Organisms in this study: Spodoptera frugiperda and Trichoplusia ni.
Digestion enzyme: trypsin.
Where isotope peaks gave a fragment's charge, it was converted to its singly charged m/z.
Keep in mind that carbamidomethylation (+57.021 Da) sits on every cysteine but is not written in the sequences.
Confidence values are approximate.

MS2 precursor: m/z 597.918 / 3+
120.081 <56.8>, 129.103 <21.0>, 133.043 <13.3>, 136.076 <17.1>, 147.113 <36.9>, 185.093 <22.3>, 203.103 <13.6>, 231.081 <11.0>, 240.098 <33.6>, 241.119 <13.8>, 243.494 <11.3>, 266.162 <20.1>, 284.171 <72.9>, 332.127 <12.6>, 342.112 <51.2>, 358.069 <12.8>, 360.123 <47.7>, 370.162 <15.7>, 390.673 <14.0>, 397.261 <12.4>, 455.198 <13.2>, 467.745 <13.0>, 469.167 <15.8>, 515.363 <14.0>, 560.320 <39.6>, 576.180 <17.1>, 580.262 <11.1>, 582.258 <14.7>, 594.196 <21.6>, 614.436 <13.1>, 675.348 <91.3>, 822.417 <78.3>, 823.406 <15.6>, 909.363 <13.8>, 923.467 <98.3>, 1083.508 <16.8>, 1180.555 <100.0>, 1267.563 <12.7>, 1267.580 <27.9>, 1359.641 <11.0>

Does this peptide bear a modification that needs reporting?
Yes, modified as follows: oxidation on M3 and oxidation on M4.

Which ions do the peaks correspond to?
imm. F at 120.081; y1-H2O at 129.103; imm. C(cam) at 133.043; imm. Y at 136.076; y1 at 147.113; internal-SP at 185.093; a2 at 203.103; y2-H2O at 266.162; y2 at 284.171; internal-M(ox)SP at 332.127; b3-H2O at 360.123; y3 at 397.261; y4 at 560.320; y9-NH3++ at 582.258; b5-H2O at 594.196; y5 at 675.348; y6 at 822.417; y7 at 923.467; y9 at 1180.555; y10 at 1267.580

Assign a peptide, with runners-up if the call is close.
ETM(ox)M(ox)SPCTFDYLHK - very high

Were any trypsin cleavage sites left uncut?
No, none.

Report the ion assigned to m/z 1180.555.
At m/z 1180.555: y9, corresponding to the last 9 residues (PCTFDYLHK), charge 1+.

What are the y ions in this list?
y1, y2, y3, y4, y5, y6, y7, y9 and y10.